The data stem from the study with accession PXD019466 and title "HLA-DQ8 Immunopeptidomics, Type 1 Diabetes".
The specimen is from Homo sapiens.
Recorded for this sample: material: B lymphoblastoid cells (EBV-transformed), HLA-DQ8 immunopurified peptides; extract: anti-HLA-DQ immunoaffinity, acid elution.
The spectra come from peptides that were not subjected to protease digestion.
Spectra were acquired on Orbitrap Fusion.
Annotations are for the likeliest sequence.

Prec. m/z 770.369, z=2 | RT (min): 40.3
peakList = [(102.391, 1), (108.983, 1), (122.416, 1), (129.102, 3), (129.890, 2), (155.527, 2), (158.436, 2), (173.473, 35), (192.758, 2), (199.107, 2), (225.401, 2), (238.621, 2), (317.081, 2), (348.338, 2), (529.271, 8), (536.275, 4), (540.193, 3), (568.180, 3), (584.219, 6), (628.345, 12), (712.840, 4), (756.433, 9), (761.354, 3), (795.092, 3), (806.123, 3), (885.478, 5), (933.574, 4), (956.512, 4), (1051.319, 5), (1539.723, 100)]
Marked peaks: y4 at 529.271 | y5 +V at 628.345 | y6 +K at 756.433 | y7 +E at 885.478 | y8 +A at 956.512 | y9²⁺ +D at 536.275 | b5 at 584.219 | b12²⁺ at 712.840 | precursor-H2O²⁺ at 761.354 | precursor at 1539.723
Shortlist: {"[Gln->pyro-Glu]-QELDDAEKVQREP": "confident"}
Explained intensity: 66%
Cleavages seen: 7 of 12
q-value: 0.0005
Protein match: 26S proteasome non-ATPase regulatory subunit 2 (PSMD2, Q13200)
Location: 171-183
Taxon: Homo sapiens
Observed mass: 1538.723 Da
Residues the ladder does not order: Q1-D4, Q10-E12